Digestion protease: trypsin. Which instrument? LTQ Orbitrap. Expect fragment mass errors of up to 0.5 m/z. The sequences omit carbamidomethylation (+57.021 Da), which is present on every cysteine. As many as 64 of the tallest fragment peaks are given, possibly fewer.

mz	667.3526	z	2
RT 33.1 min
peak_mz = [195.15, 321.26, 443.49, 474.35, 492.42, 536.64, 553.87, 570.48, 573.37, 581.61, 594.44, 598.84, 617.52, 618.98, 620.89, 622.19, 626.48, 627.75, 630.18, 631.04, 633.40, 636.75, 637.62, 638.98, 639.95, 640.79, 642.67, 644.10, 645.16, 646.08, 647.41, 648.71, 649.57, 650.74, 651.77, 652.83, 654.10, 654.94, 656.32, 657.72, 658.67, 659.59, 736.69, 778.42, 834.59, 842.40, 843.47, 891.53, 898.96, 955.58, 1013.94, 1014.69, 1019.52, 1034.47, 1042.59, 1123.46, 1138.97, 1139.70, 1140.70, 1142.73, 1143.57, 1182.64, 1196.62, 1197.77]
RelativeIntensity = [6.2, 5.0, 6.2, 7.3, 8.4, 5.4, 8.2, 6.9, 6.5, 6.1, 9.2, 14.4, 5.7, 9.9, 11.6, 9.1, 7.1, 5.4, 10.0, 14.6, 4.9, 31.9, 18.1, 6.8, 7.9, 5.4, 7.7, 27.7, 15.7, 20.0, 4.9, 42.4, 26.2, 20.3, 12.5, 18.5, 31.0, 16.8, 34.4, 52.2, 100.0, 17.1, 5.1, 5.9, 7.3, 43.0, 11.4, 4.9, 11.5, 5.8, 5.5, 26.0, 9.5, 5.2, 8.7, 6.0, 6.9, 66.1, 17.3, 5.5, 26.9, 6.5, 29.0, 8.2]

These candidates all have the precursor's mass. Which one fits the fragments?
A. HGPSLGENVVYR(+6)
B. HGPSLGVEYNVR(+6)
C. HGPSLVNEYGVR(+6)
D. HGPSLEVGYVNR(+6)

Candidate A, HGPSLGENVVYR(+6).

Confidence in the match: 99%
Matched peaks: {"658.67": "precursor-H2O 2+", "1139.70": "y10", "842.40": "y7", "656.32": "y5", "1196.62": "y11", "1140.70": "y10 iso1", "598.84": "y11 2+", "843.47": "y7 iso1", "1042.59": "y9", "492.42": "b5", "1197.77": "y11 iso1", "474.35": "b5-H2O", "570.48": "y10 2+", "443.49": "y3", "195.15": "b2", "955.58": "y8", "891.53": "b9"}